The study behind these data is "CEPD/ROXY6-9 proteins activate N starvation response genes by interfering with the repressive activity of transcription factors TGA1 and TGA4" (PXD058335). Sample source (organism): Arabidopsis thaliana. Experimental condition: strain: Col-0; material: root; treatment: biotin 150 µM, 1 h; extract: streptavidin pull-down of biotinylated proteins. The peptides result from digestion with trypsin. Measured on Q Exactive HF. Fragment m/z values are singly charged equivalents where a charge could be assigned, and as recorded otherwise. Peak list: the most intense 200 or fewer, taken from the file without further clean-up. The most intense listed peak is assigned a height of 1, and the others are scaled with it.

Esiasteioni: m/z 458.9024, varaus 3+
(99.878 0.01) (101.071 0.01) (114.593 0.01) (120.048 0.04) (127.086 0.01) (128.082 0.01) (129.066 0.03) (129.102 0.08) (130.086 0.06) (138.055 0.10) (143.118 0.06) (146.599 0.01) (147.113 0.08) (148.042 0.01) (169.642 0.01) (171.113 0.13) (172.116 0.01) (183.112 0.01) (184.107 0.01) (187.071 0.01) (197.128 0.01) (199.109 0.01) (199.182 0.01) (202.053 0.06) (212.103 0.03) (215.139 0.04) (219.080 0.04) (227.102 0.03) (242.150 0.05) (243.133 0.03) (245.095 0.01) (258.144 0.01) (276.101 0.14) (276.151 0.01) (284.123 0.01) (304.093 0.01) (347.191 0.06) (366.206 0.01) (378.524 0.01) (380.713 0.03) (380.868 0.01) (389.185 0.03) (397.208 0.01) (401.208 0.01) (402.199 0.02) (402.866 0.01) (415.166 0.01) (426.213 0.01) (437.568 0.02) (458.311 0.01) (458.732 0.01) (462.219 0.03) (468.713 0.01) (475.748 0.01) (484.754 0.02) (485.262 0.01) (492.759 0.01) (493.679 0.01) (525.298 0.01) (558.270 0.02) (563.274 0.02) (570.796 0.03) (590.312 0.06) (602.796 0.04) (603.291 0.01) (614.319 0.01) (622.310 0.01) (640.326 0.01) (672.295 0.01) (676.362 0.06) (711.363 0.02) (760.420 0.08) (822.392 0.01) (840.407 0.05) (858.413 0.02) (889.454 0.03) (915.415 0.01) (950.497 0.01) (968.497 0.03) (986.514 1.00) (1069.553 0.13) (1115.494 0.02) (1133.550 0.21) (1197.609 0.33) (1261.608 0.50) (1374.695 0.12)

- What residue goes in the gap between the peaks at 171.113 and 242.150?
  Difference 71.037, in line with alanine (A) (residue mass 71.037).

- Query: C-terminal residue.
  Residue: lysine (K).

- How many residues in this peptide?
  Number of residues: 13.

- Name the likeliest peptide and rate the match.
  1. LGAM[Oxidation]PEGLKDAEK 0.99

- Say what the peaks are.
  y_1 = 147.113 | y_3 = 347.191 | y_4 = 462.219 | y_5 = 590.312 | y_7 = 760.420 | y_7++ = 380.713 | y_8 = 889.454 | y_9 = 986.514 | y_10 = 1133.550 | y_10+++ = 378.524 | y_11++ = 602.796 | y_11+++ = 402.199 | y_12 = 1261.608 | b_2 = 171.113 | b_3 = 242.150 | b_4 = 389.185 | b_7 = 672.295 | y_1-H2O = 129.102 | y_1-NH3 = 130.086 | y_2-H2O = 258.144 | y_9-H2O = 968.497 | y_9-H2O++ = 484.754 | y_10-CH4SO = 1069.553 | y_10-H2O++ = 558.270 | y_11-CH4SO++ = 570.796 | y_12-CH4SO = 1197.609 | a_2 = 143.118 | parent-CH4SO+++ = 437.568 | parent = 1374.695 | internal-GA-CO = 101.071 | internal-GA = 129.066 | internal-EG = 187.071 | internal-PE-CO = 199.109 | internal-AM[Oxidation] = 219.080 | internal-PE = 227.102 | internal-M[Oxidation]P = 245.095 | internal-GAM[Oxidation] = 276.101 | internal-PEG = 284.123 | internal-PEGL = 397.208 | internal-PEGLKD = 640.326 | b_2 M+1 = 172.116